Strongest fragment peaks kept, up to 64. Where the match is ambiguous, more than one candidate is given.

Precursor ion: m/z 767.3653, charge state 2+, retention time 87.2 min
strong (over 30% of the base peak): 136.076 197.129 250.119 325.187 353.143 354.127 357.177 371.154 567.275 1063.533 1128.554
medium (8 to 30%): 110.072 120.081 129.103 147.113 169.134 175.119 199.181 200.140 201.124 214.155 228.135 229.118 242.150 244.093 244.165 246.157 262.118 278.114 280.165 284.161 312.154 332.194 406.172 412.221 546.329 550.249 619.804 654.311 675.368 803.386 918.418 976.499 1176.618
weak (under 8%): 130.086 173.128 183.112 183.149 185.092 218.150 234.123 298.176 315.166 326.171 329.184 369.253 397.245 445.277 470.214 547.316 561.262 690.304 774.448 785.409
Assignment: NYQPIDLEAEDAR (99%)
Modifications: none | Share of listed intensity explained: 23% | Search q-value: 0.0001
Matched peaks:
136.076	imm Y
175.119	y1
246.157	y2
250.119	a2
278.114	b2
326.171	int(PID)
406.172	b3
561.262	y5
619.804	y11-H2O++
690.304	y6
803.386	y7
918.418	y8
1128.554	y10

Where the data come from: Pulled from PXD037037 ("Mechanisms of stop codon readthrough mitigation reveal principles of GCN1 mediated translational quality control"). Organisms in this study: Caenorhabditis elegans and Homo sapiens. The sample was digested using trypsin. Tandem mass spectra were obtained on Q Exactive HF by means of HCD fragmentation.